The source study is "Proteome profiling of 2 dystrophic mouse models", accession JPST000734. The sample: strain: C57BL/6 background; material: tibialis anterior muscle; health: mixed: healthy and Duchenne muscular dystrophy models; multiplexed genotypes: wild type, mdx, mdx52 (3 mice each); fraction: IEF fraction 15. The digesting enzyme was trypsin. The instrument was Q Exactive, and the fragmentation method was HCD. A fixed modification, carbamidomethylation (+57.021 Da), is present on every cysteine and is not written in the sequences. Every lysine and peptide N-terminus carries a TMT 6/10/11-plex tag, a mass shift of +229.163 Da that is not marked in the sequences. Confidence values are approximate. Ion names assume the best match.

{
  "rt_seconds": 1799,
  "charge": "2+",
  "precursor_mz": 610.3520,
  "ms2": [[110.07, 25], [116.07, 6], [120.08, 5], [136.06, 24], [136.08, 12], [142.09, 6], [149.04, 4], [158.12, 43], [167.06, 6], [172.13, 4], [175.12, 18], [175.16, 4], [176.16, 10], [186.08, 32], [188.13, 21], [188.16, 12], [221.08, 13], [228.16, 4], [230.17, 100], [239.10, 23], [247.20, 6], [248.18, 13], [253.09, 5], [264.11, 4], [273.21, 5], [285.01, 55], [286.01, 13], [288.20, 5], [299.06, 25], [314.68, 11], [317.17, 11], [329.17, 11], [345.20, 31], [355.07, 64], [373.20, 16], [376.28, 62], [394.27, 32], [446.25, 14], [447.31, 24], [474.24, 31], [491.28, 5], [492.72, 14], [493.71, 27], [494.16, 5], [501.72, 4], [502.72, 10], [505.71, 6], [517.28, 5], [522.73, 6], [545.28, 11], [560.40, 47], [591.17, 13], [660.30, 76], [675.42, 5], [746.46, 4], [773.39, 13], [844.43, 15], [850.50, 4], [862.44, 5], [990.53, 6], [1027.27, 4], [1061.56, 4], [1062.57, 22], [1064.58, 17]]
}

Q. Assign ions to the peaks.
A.
| m/z | ion |
|---|---|
| 376.28 | y1 +K |
| 447.31 | y2 +A |
| 560.40 | y3 +L |
| 675.42 | y4 +D |
| 746.46 | y5 +A |
| 345.20 | b1 +D |
| 474.24 | b2 +E |
| 545.28 | b3 +A |
| 660.30 | b4 +D |
| 773.39 | b5 +L |
| 844.43 | b6 +A |
| 446.25 | a2 |
| 517.28 | a3 |
| 230.17 | intact tag |

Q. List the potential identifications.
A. DEADLAK
Conf.: 99%

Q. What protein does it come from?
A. ATP-dependent RNA helicase DHX29 (Dhx29, Q6PGC1), residues 1118 to 1124.

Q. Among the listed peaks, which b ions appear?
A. b1, b2, b3, b4, b5 and b6.

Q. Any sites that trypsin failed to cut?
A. None.